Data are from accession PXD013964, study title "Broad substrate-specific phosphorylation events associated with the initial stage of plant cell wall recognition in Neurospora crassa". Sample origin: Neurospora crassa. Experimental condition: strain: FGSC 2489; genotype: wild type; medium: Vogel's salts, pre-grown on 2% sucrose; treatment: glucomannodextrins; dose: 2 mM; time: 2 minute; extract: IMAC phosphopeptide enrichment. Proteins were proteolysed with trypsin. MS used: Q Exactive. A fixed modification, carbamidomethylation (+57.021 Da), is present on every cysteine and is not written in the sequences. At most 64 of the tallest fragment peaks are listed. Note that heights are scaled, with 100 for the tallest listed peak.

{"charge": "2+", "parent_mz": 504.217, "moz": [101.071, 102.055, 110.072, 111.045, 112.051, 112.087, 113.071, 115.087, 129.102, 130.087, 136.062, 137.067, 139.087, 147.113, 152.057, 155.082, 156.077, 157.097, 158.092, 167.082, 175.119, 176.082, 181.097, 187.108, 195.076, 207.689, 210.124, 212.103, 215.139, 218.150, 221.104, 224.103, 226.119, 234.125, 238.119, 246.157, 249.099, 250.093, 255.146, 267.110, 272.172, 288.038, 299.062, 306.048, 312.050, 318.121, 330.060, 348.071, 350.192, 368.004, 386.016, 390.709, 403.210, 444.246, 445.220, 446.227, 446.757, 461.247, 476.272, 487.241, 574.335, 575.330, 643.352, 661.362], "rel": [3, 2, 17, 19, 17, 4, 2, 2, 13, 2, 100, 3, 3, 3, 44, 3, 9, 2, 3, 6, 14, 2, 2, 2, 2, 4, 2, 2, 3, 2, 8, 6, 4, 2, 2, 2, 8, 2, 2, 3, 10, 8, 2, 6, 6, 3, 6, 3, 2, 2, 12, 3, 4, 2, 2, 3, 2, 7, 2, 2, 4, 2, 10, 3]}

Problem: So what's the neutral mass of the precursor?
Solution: M = (m/z − 1.00728) × 2 = 1006.419 Da.

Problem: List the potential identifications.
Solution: EHS[Phospho]LSQAR (99%)

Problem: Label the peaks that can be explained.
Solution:
ion	m/z
y1	175.119
y2	246.157
y4	461.247
y5	574.335
b2	267.110
y1-NH3	158.092
y6-H3PO4	643.352
y7-H3PO4++	390.709
b2-H2O	249.099
a1	102.055
imm Q	101.071
imm H	110.072
imm R-NH3	112.087

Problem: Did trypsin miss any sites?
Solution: No.